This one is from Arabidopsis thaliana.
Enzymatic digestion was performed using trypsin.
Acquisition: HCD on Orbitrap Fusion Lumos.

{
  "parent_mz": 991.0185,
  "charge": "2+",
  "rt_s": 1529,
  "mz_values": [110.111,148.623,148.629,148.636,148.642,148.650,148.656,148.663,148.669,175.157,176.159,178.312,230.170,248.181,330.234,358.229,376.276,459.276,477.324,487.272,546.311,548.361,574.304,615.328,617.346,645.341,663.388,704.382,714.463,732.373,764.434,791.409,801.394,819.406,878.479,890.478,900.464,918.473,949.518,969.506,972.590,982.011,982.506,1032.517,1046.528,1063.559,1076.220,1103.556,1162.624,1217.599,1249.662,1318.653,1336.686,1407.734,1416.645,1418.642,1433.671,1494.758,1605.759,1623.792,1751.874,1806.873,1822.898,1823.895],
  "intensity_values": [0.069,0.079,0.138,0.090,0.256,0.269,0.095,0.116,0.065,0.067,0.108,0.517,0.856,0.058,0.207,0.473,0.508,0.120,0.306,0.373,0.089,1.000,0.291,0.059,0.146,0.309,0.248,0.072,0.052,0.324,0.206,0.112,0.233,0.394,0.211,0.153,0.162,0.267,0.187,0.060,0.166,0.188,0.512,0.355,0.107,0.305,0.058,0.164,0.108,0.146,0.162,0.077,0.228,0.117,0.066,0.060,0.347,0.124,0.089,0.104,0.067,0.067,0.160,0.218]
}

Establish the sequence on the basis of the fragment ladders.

A precursor at m/z 991.0185 with charge 2+ means a neutral mass of 1980.022 Da.

y series, read from the C-terminus, starting from water plus a proton (19.018):
y1 376.276: +357.258 = K(+229.16)
y2 477.324: +101.048 = T
y3 548.361: +71.037 = A
y4 663.388: +115.027 = D
y5 764.434: +101.046 = T
y6 878.479: +114.045 = N
y7 949.518: +71.039 = A
y8 1063.559: +114.041 = N
y9 1162.624: +99.065 = V
y10 1249.662: +87.038 = S
y11 1336.686: +87.024 = S
y12 1407.734: +71.048 = A
y13 1494.758: +87.024 = S
y14 1623.792: +129.034 = E
MH+ exceeds the last y ion by 357.24, corresponding to Q with the terminal +229.16

With a proton (1.007) as the starting point, the b ladder from the N-terminus reads:
b1 358.229: +357.222 = Q with the terminal +229.16
b2 487.272: +129.043 = E
b3 574.304: +87.032 = S
b4 645.341: +71.037 = A
b5 732.373: +87.032 = S
b6 819.406: +87.033 = S
b7 918.473: +99.067 = V
b8 1032.517: +114.044 = N
b9 1103.556: +71.039 = A
b10 1217.599: +114.043 = N
b11 1318.653: +101.054 = T
b12 1433.671: +115.018 = D
b14 1605.759: +172.088 = a gap (could be A + T, in either order)
From the last b ion to the whole peptide (MH+ - H2O): 357.26 = K(+229.16)

The matched sequence, (tmt)-QESASSVNANTDATK(tmt), has a theoretical mass of 1980.017 Da.

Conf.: very high
Matched peaks: y1 376.276, y2 477.324, y3 548.361, y4 663.388, y5 764.434, y6 878.479, y7 949.518, y8 1063.559, y9 1162.624, y10 1249.662, y11 1336.686, y12 1407.734, y13 1494.758, y14 1623.792, b1 358.229, b2 487.272, b3 574.304, b4 645.341, b5 732.373, b6 819.406, b7 918.473, b8 1032.517, b9 1103.556, b10 1217.599, b11 1318.653, b12 1433.671, b14 1605.759, y8-NH3 1046.528, b6-H2O 801.394, b7-H2O 900.464, b12-NH3 1416.645, a1 330.234, a2 459.276, a3 546.311, a4 617.346, a5 704.382, a6 791.409, a7 890.478, precursor-H2O²⁺ 982.011, precursor-NH3²⁺ 982.506, intact tag 230.170